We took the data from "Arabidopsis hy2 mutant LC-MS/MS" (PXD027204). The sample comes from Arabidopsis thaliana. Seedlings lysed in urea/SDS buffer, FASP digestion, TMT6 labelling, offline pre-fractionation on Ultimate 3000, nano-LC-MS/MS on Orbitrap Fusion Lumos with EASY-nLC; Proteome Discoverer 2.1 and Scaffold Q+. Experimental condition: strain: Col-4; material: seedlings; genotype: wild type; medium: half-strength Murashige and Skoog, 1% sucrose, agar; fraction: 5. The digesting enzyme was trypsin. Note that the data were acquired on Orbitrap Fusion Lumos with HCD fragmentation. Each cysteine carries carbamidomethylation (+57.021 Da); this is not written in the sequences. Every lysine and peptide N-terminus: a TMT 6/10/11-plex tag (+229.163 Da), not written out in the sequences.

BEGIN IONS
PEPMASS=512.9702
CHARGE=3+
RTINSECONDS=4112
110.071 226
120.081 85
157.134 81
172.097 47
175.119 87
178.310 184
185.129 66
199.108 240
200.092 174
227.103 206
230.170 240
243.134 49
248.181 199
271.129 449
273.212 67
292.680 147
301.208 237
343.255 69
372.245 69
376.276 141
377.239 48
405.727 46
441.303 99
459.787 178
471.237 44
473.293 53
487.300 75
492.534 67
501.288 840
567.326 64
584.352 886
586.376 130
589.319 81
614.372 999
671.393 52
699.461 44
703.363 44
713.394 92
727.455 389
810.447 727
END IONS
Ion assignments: 175.12 y1+ +R | 487.30 y4+ +ALQ | 584.35 y5+ +P | 292.68 y5++ | 713.39 y6+ +E | 810.45 y7+ +P | 405.73 y7++ | 301.21 b1+ +A | 372.25 b2+ +A | 501.29 b3+ +E | 614.37 b4+ +L | 727.46 b5+ +L | 567.33 y5-NH3+ | 273.21 a1+ | 473.29 a3+ | 586.38 a4+ | 699.46 a5+ | 157.13 int AL-CO | 185.13 int AL | 199.11 int PE-CO | 227.10 int PE | 243.13 int EL | 230.17 cleaved tag
Rank 1: AAELLPEPALQR [0.99]
Modified residues: only the fixed ones
Monoisotopic mass: 1535.8874 Da
Share of listed intensity explained: 73%
Cleavages seen: 9 of 11
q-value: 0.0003